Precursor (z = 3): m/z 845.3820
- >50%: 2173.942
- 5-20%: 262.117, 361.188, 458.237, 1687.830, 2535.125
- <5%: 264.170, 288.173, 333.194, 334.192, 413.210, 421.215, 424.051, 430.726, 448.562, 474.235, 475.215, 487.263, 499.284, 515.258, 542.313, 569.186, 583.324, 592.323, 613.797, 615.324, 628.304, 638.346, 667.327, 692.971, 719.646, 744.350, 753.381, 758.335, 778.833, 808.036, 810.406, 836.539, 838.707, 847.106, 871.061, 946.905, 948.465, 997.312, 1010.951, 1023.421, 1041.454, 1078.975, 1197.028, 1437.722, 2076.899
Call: GGFVPGGASLHNC(cam)MSDHGPDVASHK
Confidence: 90%
Protein's organism: Caulobacter vibrioides; Residues whose order the peaks leave open: G1-F3, G7-D16, P19-K25
Ions assigned: 753.381 [y(7)] | 810.406 [y(8)] | 474.235 [y(9)^2] | 2076.899 [y(20)] | 2173.942 [y(21)] | 758.335 [y(22)^3] | 262.117 [b(3)] | 361.188 [b(4)] | 458.237 [b(5)] | 515.258 [b(6)] | 487.263 [a(6)]

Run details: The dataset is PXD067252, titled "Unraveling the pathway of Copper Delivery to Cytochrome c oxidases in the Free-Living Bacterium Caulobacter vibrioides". The sample analysed here came from Caulobacter vibrioides NA1000. Experimental condition: strain: NA1000; material: whole cells. Proteolytic enzyme: trypsin. Source instrument: timsTOF Pro.